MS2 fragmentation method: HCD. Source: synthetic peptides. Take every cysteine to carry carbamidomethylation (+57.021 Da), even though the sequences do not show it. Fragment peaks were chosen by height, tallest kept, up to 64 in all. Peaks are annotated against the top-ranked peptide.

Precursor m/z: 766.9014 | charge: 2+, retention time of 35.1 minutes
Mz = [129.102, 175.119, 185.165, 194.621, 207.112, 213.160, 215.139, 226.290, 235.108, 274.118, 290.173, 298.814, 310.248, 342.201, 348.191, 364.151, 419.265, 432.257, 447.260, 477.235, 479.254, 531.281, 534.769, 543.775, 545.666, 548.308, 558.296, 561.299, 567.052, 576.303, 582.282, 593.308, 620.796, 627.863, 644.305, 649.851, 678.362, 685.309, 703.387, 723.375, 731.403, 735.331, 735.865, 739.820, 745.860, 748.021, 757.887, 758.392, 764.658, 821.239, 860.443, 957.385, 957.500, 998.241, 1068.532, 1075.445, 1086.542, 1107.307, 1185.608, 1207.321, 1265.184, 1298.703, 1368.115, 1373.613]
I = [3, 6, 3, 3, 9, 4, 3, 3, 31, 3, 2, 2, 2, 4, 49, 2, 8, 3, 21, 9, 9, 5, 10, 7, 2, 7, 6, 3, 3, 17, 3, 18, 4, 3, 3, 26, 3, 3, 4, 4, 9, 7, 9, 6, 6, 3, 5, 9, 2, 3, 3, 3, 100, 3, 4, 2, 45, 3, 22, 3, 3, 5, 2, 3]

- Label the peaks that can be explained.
  175.119 [y1], 432.257 [y3], 561.299 [y4], 731.403 [y6], 860.443 [y7], 957.500 [y8], 479.254 [y8++], 1086.542 [y9], 543.775 [y9++], 1185.608 [y10], 593.308 [y10++], 1298.703 [y11], 649.851 [y11++], 235.108 [b2], 348.191 [b3], 447.260 [b4], 576.303 [b5], 1068.532 [y9-H2O], 534.769 [y9-H2O++], 558.296 [b5-H2O], 207.112 [a2], 419.265 [a4], 548.308 [a5], 758.392 [prec-NH3++], 185.165 [int(LV-CO)], 213.160 [int(LV)], 342.201 [int(LVE)]

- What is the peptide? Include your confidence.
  {"SFLVEPEGIEKER": "firm"}

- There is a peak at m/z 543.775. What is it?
  Peak at m/z 543.775, assigned y9++: the last 9 residues (EPEGIEKER), charge 2+.

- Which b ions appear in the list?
  b2, b3, b4 and b5.

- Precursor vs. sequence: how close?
  The calculated m/z comes out at 766.9014, for an error of 0.0 ppm.

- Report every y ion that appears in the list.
  y1, y3, y4, y6, y7, y8, y9, y10 and y11.